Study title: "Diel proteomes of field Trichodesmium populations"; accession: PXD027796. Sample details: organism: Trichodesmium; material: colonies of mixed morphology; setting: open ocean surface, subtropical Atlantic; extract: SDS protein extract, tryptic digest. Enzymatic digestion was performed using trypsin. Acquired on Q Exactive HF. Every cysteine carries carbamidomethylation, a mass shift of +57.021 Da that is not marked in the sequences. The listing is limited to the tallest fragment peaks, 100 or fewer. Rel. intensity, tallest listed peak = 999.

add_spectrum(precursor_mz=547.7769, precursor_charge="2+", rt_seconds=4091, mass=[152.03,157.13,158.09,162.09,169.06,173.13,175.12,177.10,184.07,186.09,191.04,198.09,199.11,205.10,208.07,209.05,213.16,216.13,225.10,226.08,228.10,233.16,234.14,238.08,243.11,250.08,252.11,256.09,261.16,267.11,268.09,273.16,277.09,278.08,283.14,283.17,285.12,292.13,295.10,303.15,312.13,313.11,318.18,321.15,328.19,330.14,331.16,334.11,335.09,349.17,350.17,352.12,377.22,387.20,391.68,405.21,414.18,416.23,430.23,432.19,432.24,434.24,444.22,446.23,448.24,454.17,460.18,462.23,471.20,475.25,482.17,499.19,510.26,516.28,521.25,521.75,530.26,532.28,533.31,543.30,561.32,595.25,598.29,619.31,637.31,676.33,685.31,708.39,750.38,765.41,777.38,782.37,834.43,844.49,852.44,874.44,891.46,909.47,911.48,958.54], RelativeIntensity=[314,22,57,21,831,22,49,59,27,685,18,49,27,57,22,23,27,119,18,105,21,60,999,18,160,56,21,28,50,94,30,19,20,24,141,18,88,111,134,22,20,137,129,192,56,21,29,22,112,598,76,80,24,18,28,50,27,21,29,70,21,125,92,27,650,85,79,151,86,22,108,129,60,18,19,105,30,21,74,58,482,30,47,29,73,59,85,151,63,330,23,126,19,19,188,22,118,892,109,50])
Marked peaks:
234.14	y2
349.17	y3
448.24	y4
561.32	y5
708.39	y6
765.41	y7
852.44	y8
909.47	y9
186.09	b2
243.11	b3
330.14	b4
216.13	y2-H2O
331.16	y3-H2O
430.23	y4-H2O
834.43	y8-H2O
891.46	y9-H2O
446.23	y9-H2O 2+
510.26	y10-H2O 2+
169.06	b2-NH3
225.10	b3-H2O
226.08	b3-NH3
312.13	b4-H2O
313.11	b4-NH3
158.09	a2
177.10	int GF-CO
205.10	int GF
213.16	int IV
233.16	int FI-CO
261.16	int FI
292.13	int SGF
318.18	int GFI
328.19	int IVD
405.21	int SGFI
475.25	int FIVD
Best hit: GQGSGFIVDSK
Conf.: 0.99
Alternatives: none in contention
PTMs: none
Formula: C47H75N13O17
Monoisotopic mass: 1093.5404 Da
Observed mass: 1093.539 Da
Residues the ladder does not order: G1-Q2, S10-K11